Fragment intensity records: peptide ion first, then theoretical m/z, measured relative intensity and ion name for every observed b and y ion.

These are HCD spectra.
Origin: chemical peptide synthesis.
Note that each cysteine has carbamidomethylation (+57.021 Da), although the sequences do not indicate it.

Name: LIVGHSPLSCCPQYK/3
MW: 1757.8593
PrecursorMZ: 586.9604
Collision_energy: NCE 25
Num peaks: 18
147.113 6 y1
227.175 18 b2
310.176 3 y2
348.163 2 y5²⁺
352.708 2 b7²⁺
428.178 5 y6²⁺
471.694 2 y7²⁺
535.287 13 y4
688.808 7 y11²⁺
695.318 11 y5
717.319 8 y12²⁺
766.853 100 y13²⁺
817.493 6 b8
823.395 19 y14²⁺
855.349 7 y6
942.381 11 y7
1152.518 11 y9
1239.550 2 y10

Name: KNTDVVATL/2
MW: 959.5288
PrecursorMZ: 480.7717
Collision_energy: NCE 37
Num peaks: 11
132.102 80 y1
233.150 93 y2
304.187 3 y3
329.182 1 b6²⁺
344.193 12 b3
415.224 11 b8²⁺
459.220 44 b4
558.288 100 b5
657.357 50 b6
728.394 19 b7
829.441 2 b8

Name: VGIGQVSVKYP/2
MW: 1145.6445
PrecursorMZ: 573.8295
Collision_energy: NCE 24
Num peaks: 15
116.071 90 y1
279.134 52 y2
407.229 25 y3
455.261 16 b5
495.785 19 y9²⁺
506.297 11 y4
516.298 35 b10²⁺
593.329 33 y5
692.398 22 y6
740.430 22 b8
820.456 13 y7
868.525 46 b9
877.478 44 y8
1031.588 100 b10
1047.583 17 y10

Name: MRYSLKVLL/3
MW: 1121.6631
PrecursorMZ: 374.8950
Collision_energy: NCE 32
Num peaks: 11
132.102 98 y1
245.186 17 y2
288.149 44 b2
439.749 54 b7²⁺
451.212 9 b3
472.349 24 y4
496.292 13 b8²⁺
538.244 51 b4
651.328 78 b5
779.423 100 b6
878.492 9 b7

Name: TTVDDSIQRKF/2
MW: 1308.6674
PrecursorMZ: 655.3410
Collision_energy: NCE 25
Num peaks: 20
166.086 11 y1
203.103 58 b2
294.181 13 y2
302.171 5 b3
417.198 23 b4
447.246 14 y7²⁺
450.282 20 y3
504.759 22 y8²⁺
532.225 20 b5
554.293 100 y9²⁺
572.801 42 b10²⁺
578.341 29 y4
604.817 33 y10²⁺
619.257 5 b6
691.425 14 y5
778.457 58 y6
893.484 56 y7
1008.511 97 y8
1016.501 19 b9
1107.579 72 y9

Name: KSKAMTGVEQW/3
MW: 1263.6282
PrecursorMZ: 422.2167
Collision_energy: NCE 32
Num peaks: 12
205.097 100 y1
216.134 17 b2
344.229 10 b3
352.692 12 b7²⁺
402.226 20 b8²⁺
415.266 10 b4
466.747 9 b9²⁺
546.307 16 b5
647.354 32 b6
704.376 61 b7
803.444 56 b8
932.487 23 b9

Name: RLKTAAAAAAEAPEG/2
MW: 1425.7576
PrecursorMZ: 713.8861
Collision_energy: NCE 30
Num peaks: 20
205.082 3 y2
302.135 100 y3
356.727 1 b7²⁺
373.172 16 y4
392.245 5 b8²⁺
427.764 10 b9²⁺
463.283 9 b10²⁺
502.214 1 y5
527.804 19 b11²⁺
563.322 14 b12²⁺
570.372 1 b5
611.849 1 b13²⁺
641.409 3 b6
676.370 5 b14²⁺
712.446 5 b7
783.484 5 b8
854.521 7 b9
925.558 7 b10
1054.600 23 b11
1125.637 65 b12

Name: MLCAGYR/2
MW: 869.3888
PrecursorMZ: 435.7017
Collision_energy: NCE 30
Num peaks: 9
175.119 14 y1
245.132 12 b2
313.639 9 y5²⁺
370.181 4 y6²⁺
395.204 21 y3
405.162 5 b3
466.241 37 y4
626.271 100 y5
739.356 32 y6

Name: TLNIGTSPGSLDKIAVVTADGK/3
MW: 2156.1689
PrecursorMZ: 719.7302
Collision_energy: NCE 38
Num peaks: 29
147.113 24 y1
204.134 90 y2
215.139 100 b2
319.161 46 y3
329.182 65 b3
390.198 34 y4
442.266 6 b4
491.246 60 y5
590.314 46 y6
615.359 2 y12²⁺
658.875 3 y13²⁺
687.367 6 b7
687.385 6 y14²⁺
689.383 23 y7
735.912 55 y15²⁺
760.420 49 y8
779.428 18 y16²⁺
784.438 4 b16²⁺
829.952 4 y17²⁺
858.462 20 y18²⁺
873.504 24 y9
915.004 4 y19²⁺
1001.599 19 y10
1028.568 2 y21²⁺
1116.626 16 y11
1229.710 6 y12
1316.742 4 y13
1373.763 9 y14
1470.816 15 y15

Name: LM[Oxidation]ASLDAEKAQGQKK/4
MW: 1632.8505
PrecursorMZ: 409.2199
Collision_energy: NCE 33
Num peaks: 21
147.113 100 y1
261.127 17 b2
275.208 47 y2
329.858 4 y9³⁺
330.195 6 y6²⁺
332.164 5 b3
368.200 8 y10³⁺
394.243 25 y7²⁺
419.196 18 b4
458.764 16 y8²⁺
460.288 19 y4
494.283 45 y9²⁺
551.796 51 y10²⁺
588.346 13 y5
608.338 8 y11²⁺
616.303 9 b12²⁺
651.854 15 y12²⁺
659.383 36 y6
744.380 8 b14²⁺
787.478 12 y7
987.558 9 y9

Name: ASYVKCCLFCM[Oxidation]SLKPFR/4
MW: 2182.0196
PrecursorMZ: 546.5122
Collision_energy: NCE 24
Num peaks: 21
159.076 14 b2
175.119 2 y1
322.140 1 b3
401.200 2 y9³⁺
419.240 3 y3
435.186 1 b7²⁺
447.747 1 y7²⁺
527.762 8 y8²⁺
588.280 19 y13³⁺
588.936 6 b14³⁺
601.296 24 y9²⁺
621.303 44 y14³⁺
657.839 4 y10²⁺
675.657 100 y15³⁺
704.668 42 y16³⁺
709.334 1 b6
737.854 3 y11²⁺
817.869 7 y12²⁺
818.853 1 b13²⁺
869.364 2 b7
881.917 2 y13²⁺

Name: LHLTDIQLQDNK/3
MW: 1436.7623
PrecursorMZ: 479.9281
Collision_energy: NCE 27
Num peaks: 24
147.113 3 y1
251.150 18 b2
252.624 2 y4²⁺
261.156 19 y2
290.658 3 b5²⁺
309.166 6 y5²⁺
347.200 6 b6²⁺
364.234 11 b3
373.196 2 y6²⁺
376.183 17 y3
411.229 5 b7²⁺
429.738 1 y7²⁺
465.282 4 b4
467.771 1 b8²⁺
504.241 32 y4
580.309 100 b5
617.325 72 y5
662.846 1 y11²⁺
693.393 40 b6
745.384 12 y6
821.452 18 b7
858.468 1 y7
934.536 1 b8
973.495 1 y8

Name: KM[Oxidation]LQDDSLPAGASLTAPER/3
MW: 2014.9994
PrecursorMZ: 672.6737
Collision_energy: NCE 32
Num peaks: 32
175.119 16 y1
259.144 1 b4²⁺
276.138 2 b2
316.657 1 b5²⁺
389.222 3 b3
401.214 35 y3
417.687 6 b7²⁺
472.251 45 y4
474.229 2 b8²⁺
517.280 7 b4
522.755 5 b9²⁺
535.285 50 y11²⁺
573.299 100 y5
586.784 5 b11²⁺
591.828 2 y12²⁺
622.303 2 b12²⁺
632.307 6 b5
665.819 2 b13²⁺
686.383 37 y6
747.334 6 b6
773.415 64 y7
814.400 2 y16²⁺
834.366 30 b7
844.452 19 y8
901.474 76 y9
947.450 78 b8
972.511 41 y10
1069.564 59 y11
1115.540 4 b10
1172.562 3 b11
1243.599 2 b12
1330.631 2 b13

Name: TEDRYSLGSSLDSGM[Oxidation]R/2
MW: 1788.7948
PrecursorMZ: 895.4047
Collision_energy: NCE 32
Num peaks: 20
175.119 18 y1
231.098 7 b2
466.208 44 y4
502.226 13 b4
665.289 3 b5
722.846 25 y13²⁺
752.321 3 b6
780.360 35 y14²⁺
865.405 5 b7
868.383 3 y8
922.427 3 b8
925.404 7 y9
1009.458 5 b9
1096.491 6 b10
1125.521 4 y11
1209.575 5 b11
1288.584 5 y12
1324.602 100 b12
1411.634 3 b13
1468.655 4 b14